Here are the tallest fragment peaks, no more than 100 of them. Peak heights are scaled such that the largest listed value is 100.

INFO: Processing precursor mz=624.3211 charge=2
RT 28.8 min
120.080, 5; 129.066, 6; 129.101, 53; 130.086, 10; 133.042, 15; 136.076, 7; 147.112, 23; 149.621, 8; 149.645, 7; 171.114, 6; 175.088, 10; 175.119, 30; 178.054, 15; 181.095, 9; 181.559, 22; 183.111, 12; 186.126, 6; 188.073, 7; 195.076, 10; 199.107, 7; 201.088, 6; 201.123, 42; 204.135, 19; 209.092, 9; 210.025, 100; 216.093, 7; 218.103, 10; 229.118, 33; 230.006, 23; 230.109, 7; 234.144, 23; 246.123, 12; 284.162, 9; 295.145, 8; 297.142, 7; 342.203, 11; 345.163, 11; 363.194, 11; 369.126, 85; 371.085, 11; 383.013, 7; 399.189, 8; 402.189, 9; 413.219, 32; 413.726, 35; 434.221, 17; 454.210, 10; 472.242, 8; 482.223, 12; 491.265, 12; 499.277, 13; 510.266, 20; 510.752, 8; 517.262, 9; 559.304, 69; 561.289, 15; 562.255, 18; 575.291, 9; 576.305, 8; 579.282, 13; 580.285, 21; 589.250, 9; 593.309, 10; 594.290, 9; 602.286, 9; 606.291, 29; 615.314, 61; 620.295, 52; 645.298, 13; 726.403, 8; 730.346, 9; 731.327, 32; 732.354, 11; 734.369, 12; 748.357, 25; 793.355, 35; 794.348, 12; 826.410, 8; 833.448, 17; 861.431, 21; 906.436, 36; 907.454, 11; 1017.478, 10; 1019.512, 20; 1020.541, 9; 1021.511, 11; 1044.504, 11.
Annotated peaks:
129.101  y(1)-H2O
130.086  y(1)-NH3
147.112  y(1)
186.126  y(2)-H2O
201.123  a(2)
204.135  y(2)
229.118  b(2)
342.203  b(3)
510.266  y(9)(2+)
562.255  y(5)
615.314  precursor-H2O(2+)
793.355  y(7)
906.436  y(8)
1019.512  y(9)
1044.504  b(9)
Peptide call: EVILCKDQDGK
Estimated confidence: confident
Runners-up: -
Mods: none
Calculated monoisotopic mass: 1246.6227 Da
Share of listed intensity explained: 26%
Backbone bonds with an ion: 6 of 10
Protein's organism: Homo sapiens

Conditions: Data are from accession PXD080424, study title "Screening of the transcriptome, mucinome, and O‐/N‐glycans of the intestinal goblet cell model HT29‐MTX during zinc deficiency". The origin of the sample is Homo sapiens. The peptides come from proteins digested with trypsin. MS instrument: Orbitrap Eclipse | fragmentation: HCD.